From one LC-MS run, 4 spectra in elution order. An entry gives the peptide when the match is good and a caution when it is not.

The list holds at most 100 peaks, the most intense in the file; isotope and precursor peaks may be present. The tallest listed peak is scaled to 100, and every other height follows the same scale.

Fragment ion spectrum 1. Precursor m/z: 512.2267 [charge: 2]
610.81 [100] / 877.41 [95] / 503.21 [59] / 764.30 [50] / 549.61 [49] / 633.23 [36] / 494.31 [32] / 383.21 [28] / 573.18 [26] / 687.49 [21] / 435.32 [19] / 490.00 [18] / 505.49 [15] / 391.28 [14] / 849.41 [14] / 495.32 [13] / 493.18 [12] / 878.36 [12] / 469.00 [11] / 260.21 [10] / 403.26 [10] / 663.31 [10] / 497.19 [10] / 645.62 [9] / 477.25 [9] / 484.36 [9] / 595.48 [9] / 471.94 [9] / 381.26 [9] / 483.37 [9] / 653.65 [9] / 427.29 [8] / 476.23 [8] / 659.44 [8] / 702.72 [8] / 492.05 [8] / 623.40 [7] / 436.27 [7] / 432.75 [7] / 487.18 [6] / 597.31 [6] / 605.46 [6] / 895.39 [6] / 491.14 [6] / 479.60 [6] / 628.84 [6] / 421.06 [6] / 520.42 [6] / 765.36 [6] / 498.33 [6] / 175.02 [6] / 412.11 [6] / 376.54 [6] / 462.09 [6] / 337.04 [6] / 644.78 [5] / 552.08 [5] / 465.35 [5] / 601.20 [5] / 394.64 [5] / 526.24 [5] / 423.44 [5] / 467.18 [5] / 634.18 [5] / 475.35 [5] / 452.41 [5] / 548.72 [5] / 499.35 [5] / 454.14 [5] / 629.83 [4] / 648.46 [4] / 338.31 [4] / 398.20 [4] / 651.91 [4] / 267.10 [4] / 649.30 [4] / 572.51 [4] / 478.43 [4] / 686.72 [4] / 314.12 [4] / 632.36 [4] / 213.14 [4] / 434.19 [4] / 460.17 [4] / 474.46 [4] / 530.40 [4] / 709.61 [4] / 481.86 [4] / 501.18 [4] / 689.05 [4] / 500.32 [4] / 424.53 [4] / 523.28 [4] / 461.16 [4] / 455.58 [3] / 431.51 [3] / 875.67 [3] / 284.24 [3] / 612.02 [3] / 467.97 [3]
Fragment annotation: no ion series assigned
Leading candidate: no confident match

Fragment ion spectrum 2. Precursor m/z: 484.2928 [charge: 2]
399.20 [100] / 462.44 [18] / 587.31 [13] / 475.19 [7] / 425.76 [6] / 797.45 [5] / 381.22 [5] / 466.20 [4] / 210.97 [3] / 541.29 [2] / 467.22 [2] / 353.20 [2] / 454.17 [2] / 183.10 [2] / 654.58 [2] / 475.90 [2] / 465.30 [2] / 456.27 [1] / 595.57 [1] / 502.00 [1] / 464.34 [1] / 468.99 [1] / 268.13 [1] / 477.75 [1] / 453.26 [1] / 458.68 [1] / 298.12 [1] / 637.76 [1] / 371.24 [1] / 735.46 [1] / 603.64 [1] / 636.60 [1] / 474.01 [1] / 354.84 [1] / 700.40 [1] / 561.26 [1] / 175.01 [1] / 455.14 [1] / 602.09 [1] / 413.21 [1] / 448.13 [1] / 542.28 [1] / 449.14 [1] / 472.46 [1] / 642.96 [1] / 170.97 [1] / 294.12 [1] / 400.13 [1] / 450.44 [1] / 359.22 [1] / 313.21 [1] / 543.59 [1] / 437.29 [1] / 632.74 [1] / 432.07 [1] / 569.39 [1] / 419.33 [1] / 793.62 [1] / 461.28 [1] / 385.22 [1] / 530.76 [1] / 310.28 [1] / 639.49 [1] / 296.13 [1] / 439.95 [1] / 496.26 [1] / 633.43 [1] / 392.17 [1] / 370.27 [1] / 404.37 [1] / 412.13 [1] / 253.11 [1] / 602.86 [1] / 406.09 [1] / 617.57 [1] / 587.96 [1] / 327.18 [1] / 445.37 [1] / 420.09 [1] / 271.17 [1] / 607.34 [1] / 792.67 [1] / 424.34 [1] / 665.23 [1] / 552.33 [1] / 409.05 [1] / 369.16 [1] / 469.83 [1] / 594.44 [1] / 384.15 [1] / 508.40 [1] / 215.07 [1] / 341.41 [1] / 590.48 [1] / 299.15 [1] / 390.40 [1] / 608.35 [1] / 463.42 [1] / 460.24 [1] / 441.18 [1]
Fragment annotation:
m/z 399.20: y7++
m/z 587.31: y5
m/z 475.19: precursor-H2O++
m/z 797.45: y7
m/z 381.22: b4
m/z 353.20: a4
Leading candidate: GLPIPMALR
ID confidence: 75%
Other candidates: something unlisted, 25%

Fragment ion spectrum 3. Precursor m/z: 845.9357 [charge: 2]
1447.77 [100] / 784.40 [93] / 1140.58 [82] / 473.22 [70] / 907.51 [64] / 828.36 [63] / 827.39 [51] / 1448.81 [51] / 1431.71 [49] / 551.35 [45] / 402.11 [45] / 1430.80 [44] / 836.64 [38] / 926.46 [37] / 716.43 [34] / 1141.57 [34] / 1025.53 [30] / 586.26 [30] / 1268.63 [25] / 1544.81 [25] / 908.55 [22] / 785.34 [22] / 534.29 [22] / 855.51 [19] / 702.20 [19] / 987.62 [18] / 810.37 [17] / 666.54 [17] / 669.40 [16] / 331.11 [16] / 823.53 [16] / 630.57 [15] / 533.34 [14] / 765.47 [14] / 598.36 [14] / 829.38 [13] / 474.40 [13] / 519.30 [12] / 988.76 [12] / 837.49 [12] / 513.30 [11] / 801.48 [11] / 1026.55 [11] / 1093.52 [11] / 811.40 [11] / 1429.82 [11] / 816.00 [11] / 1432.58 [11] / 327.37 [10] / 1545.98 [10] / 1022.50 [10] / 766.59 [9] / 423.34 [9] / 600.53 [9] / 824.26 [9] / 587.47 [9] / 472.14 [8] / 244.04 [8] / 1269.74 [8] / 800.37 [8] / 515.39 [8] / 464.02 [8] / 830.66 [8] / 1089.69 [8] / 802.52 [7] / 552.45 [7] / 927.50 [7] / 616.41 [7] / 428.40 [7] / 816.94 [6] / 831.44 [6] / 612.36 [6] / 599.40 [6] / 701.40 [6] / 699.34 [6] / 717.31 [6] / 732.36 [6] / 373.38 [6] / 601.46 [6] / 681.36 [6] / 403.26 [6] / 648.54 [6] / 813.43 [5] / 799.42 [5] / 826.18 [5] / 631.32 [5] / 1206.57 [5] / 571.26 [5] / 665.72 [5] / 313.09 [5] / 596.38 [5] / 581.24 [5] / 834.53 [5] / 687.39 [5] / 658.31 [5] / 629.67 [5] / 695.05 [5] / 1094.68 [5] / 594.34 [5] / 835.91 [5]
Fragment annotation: no ion series assigned
Leading candidate: not identified

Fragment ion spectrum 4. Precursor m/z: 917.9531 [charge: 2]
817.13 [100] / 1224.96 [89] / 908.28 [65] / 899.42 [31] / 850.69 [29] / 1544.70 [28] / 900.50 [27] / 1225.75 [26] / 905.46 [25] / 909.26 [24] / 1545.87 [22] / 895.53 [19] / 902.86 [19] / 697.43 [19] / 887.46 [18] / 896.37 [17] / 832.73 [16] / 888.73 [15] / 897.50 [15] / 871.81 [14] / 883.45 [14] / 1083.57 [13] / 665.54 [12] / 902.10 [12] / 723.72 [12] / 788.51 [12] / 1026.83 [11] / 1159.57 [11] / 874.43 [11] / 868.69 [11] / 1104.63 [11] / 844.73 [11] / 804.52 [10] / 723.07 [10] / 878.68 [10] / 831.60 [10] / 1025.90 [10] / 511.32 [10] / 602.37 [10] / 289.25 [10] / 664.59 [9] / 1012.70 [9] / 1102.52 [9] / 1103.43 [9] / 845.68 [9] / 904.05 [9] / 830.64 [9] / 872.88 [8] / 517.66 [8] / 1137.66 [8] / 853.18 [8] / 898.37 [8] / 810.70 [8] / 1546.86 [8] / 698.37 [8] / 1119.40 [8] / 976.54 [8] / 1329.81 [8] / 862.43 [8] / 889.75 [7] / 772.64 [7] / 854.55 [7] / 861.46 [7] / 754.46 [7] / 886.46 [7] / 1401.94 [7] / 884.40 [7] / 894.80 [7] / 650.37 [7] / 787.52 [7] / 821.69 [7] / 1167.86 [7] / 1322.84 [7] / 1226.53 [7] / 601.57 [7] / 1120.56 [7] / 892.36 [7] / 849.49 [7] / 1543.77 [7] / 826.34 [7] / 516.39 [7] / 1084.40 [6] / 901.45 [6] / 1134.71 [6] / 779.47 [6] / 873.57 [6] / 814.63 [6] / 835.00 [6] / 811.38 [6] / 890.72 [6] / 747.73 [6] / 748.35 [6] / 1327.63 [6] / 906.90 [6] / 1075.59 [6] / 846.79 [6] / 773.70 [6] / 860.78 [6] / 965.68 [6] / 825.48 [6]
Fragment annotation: no ion series assigned
Leading candidate: not identified

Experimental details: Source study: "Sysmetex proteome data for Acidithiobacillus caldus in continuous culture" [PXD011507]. The sample was prepared from Acidithiobacillus caldus. Reference proteome of the acidophilic sulfur-oxidising bacterium Acidithiobacillus caldus grown axenically in continuous culture, part of a biomining project studying planktonic and biofilm cells of single and mixed acidophile cultures on chalcopyrite. Peptides were produced with trypsin as the protease. The spectra come from LTQ Orbitrap Elite, and fragmentation was by CID. Expect fragment mass errors of up to 0.5 m/z.